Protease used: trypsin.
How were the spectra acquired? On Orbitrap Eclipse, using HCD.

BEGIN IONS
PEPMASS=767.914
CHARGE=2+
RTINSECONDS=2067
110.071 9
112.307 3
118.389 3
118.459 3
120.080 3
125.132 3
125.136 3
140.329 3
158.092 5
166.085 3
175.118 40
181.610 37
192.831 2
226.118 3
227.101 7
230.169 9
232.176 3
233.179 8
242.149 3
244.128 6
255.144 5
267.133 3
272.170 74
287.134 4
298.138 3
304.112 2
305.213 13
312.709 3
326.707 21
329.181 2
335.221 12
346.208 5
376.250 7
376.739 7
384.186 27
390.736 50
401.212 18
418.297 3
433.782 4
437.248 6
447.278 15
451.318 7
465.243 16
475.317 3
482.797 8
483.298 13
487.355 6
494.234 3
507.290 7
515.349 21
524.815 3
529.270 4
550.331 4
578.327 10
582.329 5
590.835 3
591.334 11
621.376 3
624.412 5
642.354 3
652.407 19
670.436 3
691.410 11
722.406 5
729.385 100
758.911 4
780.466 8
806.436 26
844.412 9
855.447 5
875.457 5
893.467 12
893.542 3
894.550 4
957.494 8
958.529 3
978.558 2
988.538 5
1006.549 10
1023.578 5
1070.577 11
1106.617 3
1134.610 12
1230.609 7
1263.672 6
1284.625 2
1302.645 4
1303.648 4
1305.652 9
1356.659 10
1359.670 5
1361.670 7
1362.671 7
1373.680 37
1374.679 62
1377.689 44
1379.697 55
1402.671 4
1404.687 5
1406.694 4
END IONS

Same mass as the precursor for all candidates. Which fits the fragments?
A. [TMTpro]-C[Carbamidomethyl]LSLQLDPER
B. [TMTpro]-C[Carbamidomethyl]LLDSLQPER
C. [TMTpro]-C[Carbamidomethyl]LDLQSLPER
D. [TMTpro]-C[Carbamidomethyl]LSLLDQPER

B, namely [TMTpro]-C[Carbamidomethyl]LLDSLQPER.

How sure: 0.98
Fragment ions: 175.118 -> y1 +R, 401.212 -> y3 +PE, 529.270 -> y4 +Q, 642.354 -> y5 +L, 729.385 -> y6 +S, 844.412 -> y7 +D, 957.494 -> y8 +L, 1070.577 -> y9 +L, 465.243 -> b1 +[TMTpro]-C[Carbamidomethyl], 578.327 -> b2 +L, 691.410 -> b3 +L, 806.436 -> b4 +D, 893.467 -> b5 +S, 1006.549 -> b6 +L, 1134.610 -> b7 +Q, 158.092 -> y1-NH3, 287.134 -> y2-NH3, 384.186 -> y3-NH3, 875.457 -> b5-H2O, 988.538 -> b6-H2O, 437.248 -> a1, 550.331 -> a2, 978.558 -> a6, 1106.617 -> a7, 758.911 -> parent-H2O++, 329.181 -> internal SLQ, 305.213 -> cleaved tag